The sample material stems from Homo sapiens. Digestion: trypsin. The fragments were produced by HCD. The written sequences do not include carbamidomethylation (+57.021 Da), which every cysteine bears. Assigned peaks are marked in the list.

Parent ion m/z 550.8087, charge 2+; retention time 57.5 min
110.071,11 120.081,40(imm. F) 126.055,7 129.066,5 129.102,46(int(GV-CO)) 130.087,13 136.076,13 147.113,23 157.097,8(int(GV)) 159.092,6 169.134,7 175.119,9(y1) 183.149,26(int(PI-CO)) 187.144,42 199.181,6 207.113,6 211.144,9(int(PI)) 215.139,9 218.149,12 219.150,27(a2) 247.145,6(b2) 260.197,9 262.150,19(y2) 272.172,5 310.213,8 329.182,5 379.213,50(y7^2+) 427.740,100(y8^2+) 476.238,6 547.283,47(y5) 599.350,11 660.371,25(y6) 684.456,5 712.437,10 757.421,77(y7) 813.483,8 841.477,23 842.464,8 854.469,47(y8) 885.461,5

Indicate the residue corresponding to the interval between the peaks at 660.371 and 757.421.
Spacing 97.050 -> proline (P), residue mass 97.053.

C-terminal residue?
The residue is arginine (R).

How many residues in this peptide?
Residues: 10.

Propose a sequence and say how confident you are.
FVPPIGVESR
Confidence: near certain

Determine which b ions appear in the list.
b2.